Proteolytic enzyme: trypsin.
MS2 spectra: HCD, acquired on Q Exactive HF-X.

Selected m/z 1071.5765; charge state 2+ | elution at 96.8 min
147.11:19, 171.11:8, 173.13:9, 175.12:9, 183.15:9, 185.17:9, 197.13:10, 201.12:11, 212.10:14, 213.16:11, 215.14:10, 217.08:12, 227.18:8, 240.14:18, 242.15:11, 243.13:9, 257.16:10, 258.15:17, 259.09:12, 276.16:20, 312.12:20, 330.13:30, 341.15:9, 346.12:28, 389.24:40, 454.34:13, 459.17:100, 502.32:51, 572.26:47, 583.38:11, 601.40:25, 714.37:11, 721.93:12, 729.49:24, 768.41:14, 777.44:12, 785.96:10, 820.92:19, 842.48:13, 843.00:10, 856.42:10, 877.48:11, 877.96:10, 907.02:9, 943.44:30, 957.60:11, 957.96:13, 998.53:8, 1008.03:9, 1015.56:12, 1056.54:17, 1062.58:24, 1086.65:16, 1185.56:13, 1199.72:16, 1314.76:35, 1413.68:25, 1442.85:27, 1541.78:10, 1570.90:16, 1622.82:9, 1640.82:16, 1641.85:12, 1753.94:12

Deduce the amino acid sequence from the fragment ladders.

Precursor m/z 1071.5765, charge 2+, neutral mass 2141.138 Da.

With water plus a proton (19.018) as the starting point, the y ladder from the C-terminus reads:
y1 147.11: +128.09 = K
y2 276.16: +129.05 = E
y3 389.24: +113.08 = L/I
y4 502.32: +113.08 = L/I
y5 601.40: +99.08 = V
y6 729.49: +128.09 = K
y8 957.60: +228.11 = perhaps D + L/I, or E + V, or M + P (order unknown)
y9 1086.65: +129.05 = E
y10 1199.72: +113.07 = L/I
y11 1314.76: +115.04 = D
y12 1442.85: +128.09 = K
y13 1570.90: +128.05 = Q
Delta (MH+ - last y): 571.25 = an open gap

Reading the b ions from the N-terminus, with a proton (1.007) as the start:
b 330.13: +329.12 = an open gap
b 459.17: +129.04 = E
b 572.26: +113.09 = L/I
b 943.44: +371.18 = an open gap
b 1056.54: +113.10 = L/I
b 1413.68: +357.14 = an open gap
b 1541.78: +128.10 = K
b 1753.94: +212.16 = perhaps L/I + V (order unknown)
Delta (MH+ - H2O - last b): 370.20 = an open gap

Putting the steps together: {329.12}ELQKDLE{228.11}KVLLEK. This is not a full sequence. Any L could be I.

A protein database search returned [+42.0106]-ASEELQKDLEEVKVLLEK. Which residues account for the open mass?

- [+42.0106]-ASE: calculated 329.122, observed 329.12
- EV: calculated 228.111, observed 228.11
The whole peptide comes to 2141.147 Da, against 2141.138 measured.

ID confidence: 99%
Peak labels: 147.11: y1, 185.17: internal-VL-CO, 213.16: internal-VL, 215.14: internal-EL-CO, 217.08: internal-SE, 227.18: internal-LL, 242.15: internal-LQ, 243.13: internal-EL, 257.16: internal-QK, 258.15: y2-H2O, 259.09: internal-EE, 276.16: y2, 312.12: b3-H2O, 330.13: b3, 346.12: internal-SEE, 389.24: y3, 454.34: internal-KVLL, 459.17: b4, 502.32: y4, 572.26: b5, 583.38: y5-H2O, 601.40: y5, 721.93: y12^2+, 729.49: y6, 777.44: y13-NH3^2+, 785.96: y13^2+, 820.92: b14^2+, 842.48: y14^2+, 877.48: b15^2+, 907.02: y15^2+, 943.44: b8, 957.60: y8, 998.53: b17^2+, 1056.54: b9, 1062.58: precursor-H2O^2+, 1086.65: y9, 1185.56: b10, 1199.72: y10, 1314.76: y11, 1413.68: b12, 1442.85: y12, 1541.78: b13, 1570.90: y13, 1622.82: b14-H2O, 1640.82: b14, 1753.94: b15